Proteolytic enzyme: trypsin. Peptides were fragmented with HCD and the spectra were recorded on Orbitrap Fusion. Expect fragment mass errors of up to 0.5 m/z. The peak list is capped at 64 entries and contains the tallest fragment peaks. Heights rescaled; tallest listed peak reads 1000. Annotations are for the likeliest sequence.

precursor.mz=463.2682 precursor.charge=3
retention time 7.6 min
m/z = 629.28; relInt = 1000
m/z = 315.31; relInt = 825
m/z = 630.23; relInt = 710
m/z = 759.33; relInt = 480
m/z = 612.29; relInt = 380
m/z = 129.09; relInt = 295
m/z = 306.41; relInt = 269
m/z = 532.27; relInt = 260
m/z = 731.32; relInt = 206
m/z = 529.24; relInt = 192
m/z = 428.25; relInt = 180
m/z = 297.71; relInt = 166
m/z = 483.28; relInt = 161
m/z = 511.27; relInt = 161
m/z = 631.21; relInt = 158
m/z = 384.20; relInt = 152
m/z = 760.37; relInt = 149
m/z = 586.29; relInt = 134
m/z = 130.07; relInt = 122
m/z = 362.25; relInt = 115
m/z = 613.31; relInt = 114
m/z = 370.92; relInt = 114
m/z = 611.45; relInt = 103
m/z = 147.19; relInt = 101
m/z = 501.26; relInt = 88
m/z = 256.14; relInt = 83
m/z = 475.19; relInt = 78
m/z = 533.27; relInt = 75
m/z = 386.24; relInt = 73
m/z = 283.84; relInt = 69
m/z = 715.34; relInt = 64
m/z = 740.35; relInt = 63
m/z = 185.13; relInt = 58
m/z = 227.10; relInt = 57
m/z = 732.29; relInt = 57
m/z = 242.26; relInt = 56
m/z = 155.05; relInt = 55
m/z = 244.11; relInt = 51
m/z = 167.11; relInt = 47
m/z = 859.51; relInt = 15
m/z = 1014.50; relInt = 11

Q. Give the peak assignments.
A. y1-H2O 129.09; y1 147.19; b2-NH3 227.10; b2 244.11; y6^2 315.31; b4 428.25; y4 475.19; a5 501.26; b5-H2O 511.27; b5 529.24; y5 532.27; y5 13C 533.27; y6 629.28; y7-H2O 740.35; b7 759.33; b7 13C 760.37; y8 859.51; b10 1014.50

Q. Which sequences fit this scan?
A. SRIATTEPGTKVK 99%

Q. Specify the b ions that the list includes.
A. b2, b4, b5, b7 and b10.

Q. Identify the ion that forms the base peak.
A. For m/z 629.28, the assignment is y6: the last 6 residues (PGTKVK), charge 1+.

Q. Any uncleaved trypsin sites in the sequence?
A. It contains 2, located after R2 and K11.